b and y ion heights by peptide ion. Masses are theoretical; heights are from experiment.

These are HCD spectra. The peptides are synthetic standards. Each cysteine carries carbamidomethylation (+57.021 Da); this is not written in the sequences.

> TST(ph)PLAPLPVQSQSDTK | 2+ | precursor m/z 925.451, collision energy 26
248.160 5 [y2],
370.101 3 [b3],
450.219 1 [y4],
495.249 2 [y9(2+)],
580.238 2 [b5],
600.317 10 [y11(2+)],
635.836 9 [y12(2+)],
651.275 3 [b6],
665.310 6 [y6],
740.904 83 [y14(2+)],
793.369 5 [y7],
831.411 5 [y15(2+)],
989.490 37 [y9],
1199.627 100 [y11],
1270.664 24 [y12],
1383.748 3 [y13],
1480.801 9 [y14]

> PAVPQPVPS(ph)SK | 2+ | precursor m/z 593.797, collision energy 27
147.113 10 [y1],
169.097 100 [b2],
234.145 4 [y2],
268.166 96 [b3],
365.218 3 [b4],
460.218 13 [y8(2+)],
493.277 8 [b5],
498.196 13 [y4],
509.752 6 [y9(2+)],
689.398 16 [b7],
694.317 22 [y6],
919.428 53 [y8],
1018.497 3 [y9],
1089.534 3 [y10]

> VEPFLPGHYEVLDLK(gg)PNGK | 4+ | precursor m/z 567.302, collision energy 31
147.113 9 [y1],
204.134 7 [y2],
208.119 5 [y4(2+)],
229.118 57 [b2],
318.177 6 [y3],
326.171 2 [b3],
329.188 4 [y5(2+)],
385.730 10 [y6(2+)],
415.230 100 [y4],
499.785 3 [y8(2+)],
520.764 22 [b9(2+)],
560.962 3 [y14(3+)],
634.819 42 [b11(2+)],
650.344 3 [b16(3+)],
657.368 18 [y5],
680.030 21 [y17(3+)],
691.361 9 [b12(2+)],
763.902 4 [y12(2+)],
770.452 10 [y6],
792.412 3 [y13(2+)],
840.939 48 [y14(2+)],
885.479 19 [y7],
897.481 21 [y15(2+)],
971.015 7 [y16(2+)],
998.563 10 [y8],
1040.520 8 [b9],
1097.631 5 [y9],
1226.674 3 [y10],
1268.631 9 [b11],
1381.715 3 [b12]

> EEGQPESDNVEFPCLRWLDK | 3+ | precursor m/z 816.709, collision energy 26
259.092 6 [b2],
444.173 7 [b4],
544.289 3 [y8(2+)],
617.824 2 [y9(2+)],
682.345 1 [y10(2+)],
788.901 3 [y12(2+)],
846.414 2 [y13(2+)],
889.930 9 [y14(2+)],
954.451 3 [y15(2+)],
1002.978 100 [y16(2+)],
1087.572 4 [y8],
1095.518 7 [y18(2+)],
1234.640 2 [y9]

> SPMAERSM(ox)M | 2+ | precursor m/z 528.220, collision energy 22
150.058 7 [y1],
185.092 34 [b2],
297.094 4 [y2],
316.133 12 [b3],
384.126 5 [y3],
387.170 20 [b4],
436.177 42 [y7(2+)],
453.694 42 [b8(2+)],
484.704 100 [y8(2+)],
516.212 7 [b5],
540.227 14 [y4],
669.269 45 [y5],
672.313 8 [b6],
740.307 78 [y6],
759.345 5 [b7],
871.347 65 [y7],
906.381 7 [b8],
968.400 2 [y8]

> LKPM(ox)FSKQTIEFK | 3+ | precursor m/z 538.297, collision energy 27
147.113 2 [y1],
242.186 9 [b2],
294.181 8 [y2],
423.224 1 [y3],
637.356 3 [y5],
637.826 2 [y10(2+)],
660.355 2 [b11(2+)],
686.352 100 [y11(2+)],
750.400 2 [y12(2+)],
765.414 2 [y6],
1127.609 2 [y9]

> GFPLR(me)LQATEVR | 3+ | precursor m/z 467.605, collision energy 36
175.119 18 [y1],
205.097 6 [b2],
274.187 42 [y2],
403.230 6 [y3],
493.791 11 [y8(2+)],
504.278 11 [y4],
550.333 45 [y9(2+)],
575.315 14 [y5],
598.859 100 [y10(2+)],
703.373 7 [y6],
816.457 10 [y7],
826.493 5 [b7]

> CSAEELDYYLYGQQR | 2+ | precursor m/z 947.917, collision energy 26
175.119 10 [y1],
248.070 26 [b2],
303.178 15 [y2],
319.107 39 [b3],
431.236 11 [y3],
448.150 38 [b4],
488.258 100 [y4],
577.192 36 [b5],
651.321 96 [y5],
690.276 20 [b6],
764.405 82 [y6],
805.303 28 [b7],
927.468 95 [y7],
968.367 19 [b8],
1090.532 63 [y8],
1131.430 17 [b9],
1205.559 94 [y9],
1244.514 11 [b10],
1318.643 54 [y10],
1407.577 4 [b11],
1447.685 28 [y11],
1576.728 12 [y12],
1647.765 7 [y13]

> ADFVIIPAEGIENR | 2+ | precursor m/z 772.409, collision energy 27
175.119 1 [y1],
289.162 2 [y2],
334.140 21 [b3],
433.208 32 [b4],
443.225 4 [y8(2+)],
499.767 2 [y9(2+)],
546.292 30 [b5],
588.310 4 [y5],
659.376 6 [b6],
717.353 1 [y6],
788.390 2 [y7],
885.442 100 [y8],
998.527 28 [y9],
1111.611 20 [y10],
1210.679 2 [y11]

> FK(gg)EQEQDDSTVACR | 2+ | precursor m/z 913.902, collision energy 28
175.119 13 [y1],
335.150 26 [y2],
390.214 49 [b2],
406.187 65 [y3],
505.255 18 [y4],
519.256 45 [b3],
606.303 14 [y5],
647.315 16 [b4],
693.335 37 [y6],
776.357 19 [b5],
808.362 30 [y7],
840.368 33 [y13(2+)],
904.416 12 [b6],
923.389 47 [y8],
1019.443 11 [b7],
1051.447 59 [y9],
1134.470 12 [b8],
1180.490 59 [y10],
1308.548 53 [y11],
1421.618 18 [b11],
1437.591 100 [y12]

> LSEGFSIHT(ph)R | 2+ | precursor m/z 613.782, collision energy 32
175.119 65 [y1],
201.123 77 [b2],
347.158 12 [y5(2+)],
387.187 24 [b4],
449.203 39 [y7(2+)],
493.192 39 [y3],
513.724 19 [y8(2+)],
606.276 24 [y4],
693.308 95 [y5],
840.376 29 [y6],
897.398 100 [y7],
1026.440 35 [y8],
1113.472 43 [y9]

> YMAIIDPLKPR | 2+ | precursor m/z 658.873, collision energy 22
175.119 2 [y1],
272.172 31 [y2],
295.111 38 [b2],
366.148 72 [b3],
400.267 4 [y3],
419.761 4 [y7(2+)],
476.303 30 [y8(2+)],
479.232 61 [b4],
511.821 91 [y9(2+)],
577.342 28 [y10(2+)],
592.316 19 [b5],
610.404 100 [y5],
707.343 38 [b6],
725.430 64 [y6],
838.515 94 [y7],
917.480 4 [b8],
951.599 24 [y8],
1022.636 53 [y9],
1045.575 8 [b9]

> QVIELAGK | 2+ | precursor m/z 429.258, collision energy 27
147.113 14 [y1],
204.134 42 [y2],
228.134 13 [b2],
275.171 46 [y3],
315.695 27 [y6(2+)],
341.218 1 [b3],
388.255 58 [y4],
517.298 84 [y5],
630.382 100 [y6],
711.404 4 [b7],
729.451 8 [y7]

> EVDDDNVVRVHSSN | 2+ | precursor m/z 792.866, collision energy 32
133.061 47 [y1],
220.093 14 [y2],
229.118 33 [b2],
307.125 26 [y3],
444.184 55 [y4],
506.270 12 [y9(2+)],
543.252 21 [y5],
563.784 16 [y10(2+)],
574.199 10 [b5],
621.297 14 [y11(2+)],
639.807 37 [b11(2+)],
678.811 37 [y12(2+)],
683.323 28 [b12(2+)],
688.242 13 [b6],
699.353 73 [y6],
728.345 22 [y13(2+)],
798.422 100 [y7],
897.490 31 [y8],
1011.533 41 [y9],
1042.480 36 [b9],
1126.560 31 [y10],
1141.548 50 [b10],
1241.587 34 [y11],
1278.607 31 [b11],
1356.614 70 [y12]